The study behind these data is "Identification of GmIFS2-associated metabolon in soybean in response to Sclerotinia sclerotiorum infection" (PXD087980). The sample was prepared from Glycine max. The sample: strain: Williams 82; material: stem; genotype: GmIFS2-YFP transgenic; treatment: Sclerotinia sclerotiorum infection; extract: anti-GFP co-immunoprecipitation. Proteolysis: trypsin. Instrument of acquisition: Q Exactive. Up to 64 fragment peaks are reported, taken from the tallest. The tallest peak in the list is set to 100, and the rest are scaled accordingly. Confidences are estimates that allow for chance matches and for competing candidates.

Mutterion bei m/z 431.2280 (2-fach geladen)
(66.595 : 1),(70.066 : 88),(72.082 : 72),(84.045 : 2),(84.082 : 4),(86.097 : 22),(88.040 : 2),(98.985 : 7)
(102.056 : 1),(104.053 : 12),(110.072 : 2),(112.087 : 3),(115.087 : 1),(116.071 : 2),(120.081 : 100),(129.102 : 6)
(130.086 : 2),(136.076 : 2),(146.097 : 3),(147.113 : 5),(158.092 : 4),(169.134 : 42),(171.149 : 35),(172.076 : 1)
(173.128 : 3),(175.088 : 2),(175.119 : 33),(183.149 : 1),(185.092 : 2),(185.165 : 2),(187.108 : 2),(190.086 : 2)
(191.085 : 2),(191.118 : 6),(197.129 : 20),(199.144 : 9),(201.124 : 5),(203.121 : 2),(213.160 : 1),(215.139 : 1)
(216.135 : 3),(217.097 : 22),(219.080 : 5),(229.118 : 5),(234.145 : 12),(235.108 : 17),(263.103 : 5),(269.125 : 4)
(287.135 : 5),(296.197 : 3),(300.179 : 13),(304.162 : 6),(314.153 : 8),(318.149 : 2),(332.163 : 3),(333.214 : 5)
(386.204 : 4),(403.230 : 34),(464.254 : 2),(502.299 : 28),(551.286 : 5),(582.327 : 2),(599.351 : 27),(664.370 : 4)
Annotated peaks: y1 175.119 | y2 304.162 | y3 403.230 | y4 502.299 | y5 599.351 | y5^2 300.179 | b2 263.103 | y1-17 158.092 | y2-17 287.135 | y3-17 386.204 | y5-17 582.327 | a2 235.108 | a3 332.163 | internal PV-28 169.134 | internal VV-28 171.149 | internal PV 197.129 | internal VV 199.144 | internal VE-28 201.124 | internal VE 229.118 | internal PVV 296.197 | immonium P 70.066 | immonium V 72.082 | immonium E-18 84.045 | immonium D 88.040 | immonium E 102.056 | immonium R-17 112.087 | immonium F 120.081
Leading candidate: FDPVVER (near certain, 99%)
Modified residues: none; Formula: C39H60N10O12; Precursor error: +2.6 ppm; Cleavages seen: 5 of 6; Measured neutral mass: 860.441 Da; Residues the ladder does not order: F1-D2